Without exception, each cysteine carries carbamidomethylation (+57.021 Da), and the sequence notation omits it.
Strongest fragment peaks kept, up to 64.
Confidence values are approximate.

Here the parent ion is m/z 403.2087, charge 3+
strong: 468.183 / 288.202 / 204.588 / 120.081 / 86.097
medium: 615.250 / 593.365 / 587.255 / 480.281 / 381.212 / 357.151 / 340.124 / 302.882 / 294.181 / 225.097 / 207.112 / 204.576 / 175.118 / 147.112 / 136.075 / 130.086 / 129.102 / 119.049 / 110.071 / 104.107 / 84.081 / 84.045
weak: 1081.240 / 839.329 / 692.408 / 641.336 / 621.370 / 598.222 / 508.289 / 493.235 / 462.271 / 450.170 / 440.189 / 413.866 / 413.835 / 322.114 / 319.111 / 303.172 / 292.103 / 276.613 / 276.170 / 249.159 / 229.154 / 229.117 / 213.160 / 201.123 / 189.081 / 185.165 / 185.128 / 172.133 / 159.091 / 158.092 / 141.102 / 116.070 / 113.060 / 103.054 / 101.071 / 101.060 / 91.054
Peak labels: immonium Q-NH3 at 84.05, immonium K-NH3 at 84.08, immonium L/I at 86.10, immonium Q at 101.07, immonium H at 110.07, immonium F at 120.08, y1-H2O+ at 129.10, y1-NH3+ at 130.09, y1+ at 147.11, int LV-CO at 185.17, int LV at 213.16, b2+ at 225.10, y2-H2O+ at 276.17, y2+ at 294.18, b3-H2O+ at 322.11, b3+ at 340.12, y3+ at 381.21, a4+ at 440.19, b4-H2O+ at 450.17, y4-H2O+ at 462.27, b4+ at 468.18, y4+ at 480.28, a5+ at 587.26, y5+ at 593.37, b5-NH3+ at 598.22, b5+ at 615.25
Peptide: HSDQFLVSFK
P(correct): 0.99
Monoisotopic mass: 1206.6033 Da | Share of listed intensity explained: 63% | Cleavages seen: 8 of 9 | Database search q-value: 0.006 | Measured neutral mass: 1206.604 Da | Peptide ends: one end was not made by the enzyme

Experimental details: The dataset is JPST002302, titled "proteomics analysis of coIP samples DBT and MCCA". Source species: Mus musculus. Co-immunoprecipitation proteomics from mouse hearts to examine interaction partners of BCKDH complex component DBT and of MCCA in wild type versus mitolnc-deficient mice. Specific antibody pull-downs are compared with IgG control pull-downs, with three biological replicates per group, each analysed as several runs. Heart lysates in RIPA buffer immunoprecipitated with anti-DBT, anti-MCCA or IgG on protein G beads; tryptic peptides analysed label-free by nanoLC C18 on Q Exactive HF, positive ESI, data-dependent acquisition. The sample: genotype: wild type; treatment: anti-MCCA antibody pull-down. Enzyme: trypsin. MS/MS fragmentation: HCD.